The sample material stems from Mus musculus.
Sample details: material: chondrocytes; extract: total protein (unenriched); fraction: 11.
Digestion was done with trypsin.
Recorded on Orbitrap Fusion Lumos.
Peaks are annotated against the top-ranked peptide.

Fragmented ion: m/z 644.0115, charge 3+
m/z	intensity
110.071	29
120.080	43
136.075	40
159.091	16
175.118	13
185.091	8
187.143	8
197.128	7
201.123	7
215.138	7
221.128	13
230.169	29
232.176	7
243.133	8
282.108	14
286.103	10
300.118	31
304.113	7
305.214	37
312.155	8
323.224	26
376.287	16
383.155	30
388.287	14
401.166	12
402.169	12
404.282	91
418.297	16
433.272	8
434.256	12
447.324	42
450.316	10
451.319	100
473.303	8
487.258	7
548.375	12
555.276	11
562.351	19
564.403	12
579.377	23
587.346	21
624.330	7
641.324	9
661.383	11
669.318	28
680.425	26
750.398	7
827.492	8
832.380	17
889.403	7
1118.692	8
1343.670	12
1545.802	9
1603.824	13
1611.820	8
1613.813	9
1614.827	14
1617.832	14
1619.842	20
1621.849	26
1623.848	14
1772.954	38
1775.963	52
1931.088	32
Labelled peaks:
- 451.319: y1
- 579.377: y2
- 680.425: y3
- 827.492: y4
- 404.282: b1
- 555.276: b2
- 669.318: b3
- 832.380: b4
- 889.403: b5
- 562.351: y2-NH3
- 376.287: a1
- 641.324: a3
- 120.080: immonium F
- 136.075: immonium Y
- 305.214: whole tag
Hits:
1. (tmtpro)-VC(triox)NYGLTFTQK(tmtpro) (90%)
PTMs: a TMTpro tag on the N-terminus, trioxidation on C2 and a TMTpro tag on K11
Formula: C73[13C]14H138N16[15N]4O26S
Error: -1.9 ppm
Cleavages seen: 9 of 10
Protein match: Non-selective voltage-gated ion channel VDAC3 (Vdac3, Q60931)
Position in protein: 64-74
Residues the ladder does not order: L6-T7